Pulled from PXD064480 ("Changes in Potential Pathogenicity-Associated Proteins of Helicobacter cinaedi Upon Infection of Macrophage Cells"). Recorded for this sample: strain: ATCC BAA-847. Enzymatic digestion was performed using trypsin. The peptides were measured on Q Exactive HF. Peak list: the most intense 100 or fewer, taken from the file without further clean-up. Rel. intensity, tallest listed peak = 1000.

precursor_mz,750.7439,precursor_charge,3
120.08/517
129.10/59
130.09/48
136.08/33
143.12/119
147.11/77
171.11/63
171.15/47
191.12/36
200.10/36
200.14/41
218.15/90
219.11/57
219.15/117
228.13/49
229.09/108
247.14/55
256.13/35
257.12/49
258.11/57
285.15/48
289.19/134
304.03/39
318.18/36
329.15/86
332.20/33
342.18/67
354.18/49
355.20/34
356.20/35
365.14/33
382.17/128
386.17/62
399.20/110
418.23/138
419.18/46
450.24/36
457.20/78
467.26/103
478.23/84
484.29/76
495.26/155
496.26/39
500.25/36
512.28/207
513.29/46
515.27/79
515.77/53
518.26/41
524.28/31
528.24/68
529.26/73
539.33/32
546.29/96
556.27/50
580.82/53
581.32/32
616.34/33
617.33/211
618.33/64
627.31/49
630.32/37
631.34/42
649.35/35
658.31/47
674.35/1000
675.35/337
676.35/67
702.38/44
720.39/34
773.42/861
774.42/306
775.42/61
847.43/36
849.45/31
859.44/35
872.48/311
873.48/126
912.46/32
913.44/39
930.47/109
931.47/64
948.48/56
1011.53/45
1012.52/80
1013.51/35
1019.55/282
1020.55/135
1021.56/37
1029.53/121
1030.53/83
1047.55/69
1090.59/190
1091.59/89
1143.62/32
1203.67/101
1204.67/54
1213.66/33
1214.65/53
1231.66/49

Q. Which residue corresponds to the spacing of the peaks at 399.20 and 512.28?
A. Gap: 113.08 | Match: leucine or isoleucine (L/I) | Residue mass: 113.08

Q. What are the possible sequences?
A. GLNNIYTATVLAFVVGAQEAAK
Certainty: 99%

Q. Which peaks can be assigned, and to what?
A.
147.11: y1
218.15: y2
289.19: y3
418.23: y4
546.29: y5
617.33: y6
674.35: y7
773.42: y8
872.48: y9
1019.55: y10
1090.59: y11
1203.67: y12
171.11: b2
285.15: b3
399.20: b4
512.28: b5
847.43: b8
948.48: b9
1047.55: b10
1231.66: b12
129.10: y1-H2O
130.09: y1-NH3
200.14: y2-H2O
529.26: y5-NH3
382.17: b4-NH3
495.26: b5-NH3
658.31: b6-NH3
930.47: b9-H2O
1029.53: b10-H2O
1213.66: b12-H2O
143.12: a2
484.29: a5
191.12: int AF-CO
200.10: int AQ
219.11: int AF
219.15: int FV-CO
228.13: int LN
229.09: int NN
247.14: int FV
257.12: int GAQ
258.11: int QE
318.18: int AFV
329.15: int AQE
332.20: int LAF
342.18: int LNN
356.20: int VGAQ
386.17: int GAQE
120.08: F immonium
136.08: Y immonium
496.26: b5-NH3 isotope
513.29: b5 isotope
618.33: y6 isotope
675.35: y7 isotope
676.35: y7 2nd isotope
774.42: y8 isotope
775.42: y8 2nd isotope
873.48: y9 isotope
931.47: b9-H2O isotope
1020.55: y10 isotope
1021.56: y10 2nd isotope
1030.53: b10-H2O isotope
1091.59: y11 isotope
1204.67: y12 isotope